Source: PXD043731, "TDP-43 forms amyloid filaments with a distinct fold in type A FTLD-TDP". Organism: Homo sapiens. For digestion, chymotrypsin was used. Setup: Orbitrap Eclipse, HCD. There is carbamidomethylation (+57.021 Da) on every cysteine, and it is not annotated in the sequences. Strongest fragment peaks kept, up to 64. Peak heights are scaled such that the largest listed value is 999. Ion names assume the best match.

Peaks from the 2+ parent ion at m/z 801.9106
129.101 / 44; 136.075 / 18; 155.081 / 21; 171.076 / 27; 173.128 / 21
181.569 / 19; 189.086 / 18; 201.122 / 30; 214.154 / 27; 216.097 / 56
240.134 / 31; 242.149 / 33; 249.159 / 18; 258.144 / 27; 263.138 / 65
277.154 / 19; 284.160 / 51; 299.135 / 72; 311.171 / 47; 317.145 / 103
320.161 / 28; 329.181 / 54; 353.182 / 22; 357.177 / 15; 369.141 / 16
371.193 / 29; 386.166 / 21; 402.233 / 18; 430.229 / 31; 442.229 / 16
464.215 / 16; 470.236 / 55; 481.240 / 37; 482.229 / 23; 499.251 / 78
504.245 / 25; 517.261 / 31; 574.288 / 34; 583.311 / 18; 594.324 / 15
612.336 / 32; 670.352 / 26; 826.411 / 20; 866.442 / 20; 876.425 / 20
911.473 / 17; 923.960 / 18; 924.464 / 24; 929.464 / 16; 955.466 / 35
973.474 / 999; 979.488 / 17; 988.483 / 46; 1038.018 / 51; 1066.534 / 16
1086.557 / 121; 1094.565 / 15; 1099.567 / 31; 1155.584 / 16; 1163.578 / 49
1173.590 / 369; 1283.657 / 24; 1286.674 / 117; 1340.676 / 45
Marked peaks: y2 +PF at 263.14, y3 +G at 320.16, y5 +PS at 504.25, y8 +TRD at 876.43, y9 +P at 973.47, y10 +I at 1086.56, y11 +S at 1173.59, y12 +I at 1286.67, b2 +TS at 189.09, b3 +Q at 317.15, b4 +I at 430.23, b5 +S at 517.26, b10 at 1099.57, b12 +PS at 1283.66, b13 +G at 1340.68, y9-H2O at 955.47, y11-H2O at 1155.58, b2-H2O at 171.08, b3-H2O at 299.14, b5-H2O at 499.25, b6-H2O at 612.34, a4 at 402.23, int GP at 155.08, int IS-CO at 173.13, int IS at 201.12, int QI-CO at 214.15, int SQ at 216.10, int QI at 242.15, int SQI-H2O at 311.17, int SQI at 329.18, int PTRD at 470.24
Peptide call: TSQISIPTRDPSGPF [very strong, 99%]
Modifications: none
Monoisotopic mass: 1601.8049 Da
Precursor mass error: +1.1 ppm
Bond coverage: 9 of 14
Organism: Homo sapiens
Observed mass: 1601.807 Da
Stretches of unproven order: T1-S2, T8-D10, P11-S12, P14-F15